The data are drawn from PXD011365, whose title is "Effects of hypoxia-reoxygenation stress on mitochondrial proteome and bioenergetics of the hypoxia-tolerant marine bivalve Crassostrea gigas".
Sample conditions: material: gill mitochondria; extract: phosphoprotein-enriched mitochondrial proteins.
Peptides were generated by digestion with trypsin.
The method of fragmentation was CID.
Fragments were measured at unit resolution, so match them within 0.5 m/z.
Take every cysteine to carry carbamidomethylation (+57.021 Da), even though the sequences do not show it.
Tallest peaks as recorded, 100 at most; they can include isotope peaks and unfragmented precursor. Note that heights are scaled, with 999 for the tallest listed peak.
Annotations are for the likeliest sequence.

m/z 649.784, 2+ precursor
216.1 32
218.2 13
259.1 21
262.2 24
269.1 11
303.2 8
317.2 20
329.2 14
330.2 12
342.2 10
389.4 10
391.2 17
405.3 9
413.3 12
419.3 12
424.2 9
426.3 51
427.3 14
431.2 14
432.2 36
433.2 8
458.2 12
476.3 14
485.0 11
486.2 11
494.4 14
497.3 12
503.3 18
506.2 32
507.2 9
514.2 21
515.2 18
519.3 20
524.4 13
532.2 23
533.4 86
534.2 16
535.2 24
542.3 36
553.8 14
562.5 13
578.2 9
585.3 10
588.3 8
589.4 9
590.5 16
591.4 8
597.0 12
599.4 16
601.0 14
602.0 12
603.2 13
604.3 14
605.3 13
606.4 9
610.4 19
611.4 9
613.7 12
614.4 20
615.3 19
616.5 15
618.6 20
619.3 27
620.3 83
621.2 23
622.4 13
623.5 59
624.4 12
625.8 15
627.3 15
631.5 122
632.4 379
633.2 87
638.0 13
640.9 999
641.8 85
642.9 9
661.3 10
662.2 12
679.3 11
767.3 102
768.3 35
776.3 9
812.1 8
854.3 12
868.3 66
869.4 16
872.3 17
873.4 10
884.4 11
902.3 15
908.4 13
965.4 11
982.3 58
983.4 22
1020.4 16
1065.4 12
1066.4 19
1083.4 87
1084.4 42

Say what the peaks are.
mz,ion
262.2,y2
506.2,y4
620.3,y5
767.3,y6
868.3,y7
982.3,y8
1083.4,y9
542.3,y9^2
216.1,b2
532.2,b5
533.4,y9-H2O^2
514.2,b5-H2O
640.9,parent-H2O^2
507.2,y4 M+1
621.2,y5 M+1
768.3,y6 M+1
869.4,y7 M+1
983.4,y8 M+1
1084.4,y9 M+1

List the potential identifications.
TNTNTFNDESR
Reliability: 99%

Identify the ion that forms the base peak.
m/z 640.9 is identified as parent-H2O^2, representing the whole peptide after loss of water.

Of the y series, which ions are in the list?
y2, y4, y5, y6, y7, y8 and y9.

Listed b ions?
b2 and b5.

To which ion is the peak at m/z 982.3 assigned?
m/z 982.3 is identified as y8, representing the last 8 residues (NTFNDESR), charge 1+.